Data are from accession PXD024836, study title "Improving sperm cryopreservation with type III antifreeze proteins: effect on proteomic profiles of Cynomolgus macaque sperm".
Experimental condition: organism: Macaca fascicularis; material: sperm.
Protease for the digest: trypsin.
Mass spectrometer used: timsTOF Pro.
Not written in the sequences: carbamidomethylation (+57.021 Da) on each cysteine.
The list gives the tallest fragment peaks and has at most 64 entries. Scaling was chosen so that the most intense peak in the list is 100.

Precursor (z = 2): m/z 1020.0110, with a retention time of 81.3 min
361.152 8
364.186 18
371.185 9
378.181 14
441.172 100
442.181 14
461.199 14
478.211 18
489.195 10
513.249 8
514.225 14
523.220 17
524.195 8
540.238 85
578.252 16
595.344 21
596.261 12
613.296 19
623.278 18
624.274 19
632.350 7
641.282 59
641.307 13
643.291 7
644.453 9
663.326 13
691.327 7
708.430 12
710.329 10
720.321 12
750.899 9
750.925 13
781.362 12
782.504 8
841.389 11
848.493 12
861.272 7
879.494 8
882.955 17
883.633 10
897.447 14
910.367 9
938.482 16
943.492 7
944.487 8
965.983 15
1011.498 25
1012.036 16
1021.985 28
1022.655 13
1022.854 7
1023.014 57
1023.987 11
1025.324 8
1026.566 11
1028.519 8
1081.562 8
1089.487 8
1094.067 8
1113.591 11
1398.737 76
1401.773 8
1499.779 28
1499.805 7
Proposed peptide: YNYVTPTSYLELISTFK (0.90)
Elemental formula: C97H143N19O29 | Monoisotopic mass: 2038.0299 Da | Intensity explained: 48% | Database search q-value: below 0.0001
Fragment assignments:
| m/z | ion |
|---|---|
| 595.34 | y5+ |
| 708.43 | y6+ |
| 1113.59 | y9+ |
| 1398.74 | y12+ |
| 1499.81 | y13+ |
| 938.48 | y16++ |
| 441.17 | b3+ |
| 540.24 | b4+ |
| 641.28 | b5+ |
| 1089.49 | b9+ |
| 523.22 | b4-NH3+ |
| 623.28 | b5-H2O+ |
| 624.27 | b5-NH3+ |
| 720.32 | b6-H2O+ |
| 613.30 | a5+ |
| 1011.50 | precursor-NH3++ |
| 364.19 | YVT internal |
| 691.33 | PTSYLE internal |